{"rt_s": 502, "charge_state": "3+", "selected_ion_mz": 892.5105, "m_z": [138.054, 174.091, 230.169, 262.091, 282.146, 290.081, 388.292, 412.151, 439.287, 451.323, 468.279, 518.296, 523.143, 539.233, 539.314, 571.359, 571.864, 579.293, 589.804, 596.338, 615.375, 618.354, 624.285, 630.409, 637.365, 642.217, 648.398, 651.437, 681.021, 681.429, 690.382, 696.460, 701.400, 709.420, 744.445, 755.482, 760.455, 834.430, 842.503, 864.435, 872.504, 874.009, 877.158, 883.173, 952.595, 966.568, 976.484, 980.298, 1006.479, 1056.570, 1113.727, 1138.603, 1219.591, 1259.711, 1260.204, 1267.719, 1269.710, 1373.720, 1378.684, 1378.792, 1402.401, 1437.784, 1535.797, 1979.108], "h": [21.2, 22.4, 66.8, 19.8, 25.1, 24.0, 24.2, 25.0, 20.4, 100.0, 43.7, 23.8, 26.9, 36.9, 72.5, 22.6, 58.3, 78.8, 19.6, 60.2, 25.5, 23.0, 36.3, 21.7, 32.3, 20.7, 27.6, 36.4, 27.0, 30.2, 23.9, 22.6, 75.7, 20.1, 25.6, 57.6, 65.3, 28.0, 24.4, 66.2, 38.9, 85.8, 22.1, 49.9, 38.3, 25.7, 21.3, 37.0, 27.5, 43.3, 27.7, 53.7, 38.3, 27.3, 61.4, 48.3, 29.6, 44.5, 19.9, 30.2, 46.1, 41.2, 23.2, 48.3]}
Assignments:
451.32: y1
468.28: b1
539.31: b2
571.36: b5(2+)
596.34: b3
648.40: b7(2+)
651.44: y3
681.43: a4
709.42: b4
760.46: b9-18(2+)
1056.57: b14(2+)
1138.60: y7
Putative IDs: {"(tmtpro)-YAGLK(tmtpro)PGELPTC(cam)ESLK(tmtpro)": "99%"}
Modified residues: a TMTpro tag on the N-terminus, a TMTpro tag on K5, carbamidomethylation on C12 and a TMTpro tag on K16
Chemical formula: C102[13C]21H202N22[15N]6O34S
Calculated monoisotopic mass: 2674.5186 Da
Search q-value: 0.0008
Organism: Homo sapiens

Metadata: Origin (species): Homo sapiens. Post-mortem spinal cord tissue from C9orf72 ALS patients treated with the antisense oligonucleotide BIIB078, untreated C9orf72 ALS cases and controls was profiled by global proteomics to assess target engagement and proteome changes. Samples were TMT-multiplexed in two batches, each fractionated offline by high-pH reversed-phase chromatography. Sample conditions: run type: fraction series; material: spinal cord tissue; extract: high-pH reversed-phase peptide fraction; fraction: 24. Protease for the digest: trypsin. Note that the data were acquired on Orbitrap Astral with HCD fragmentation.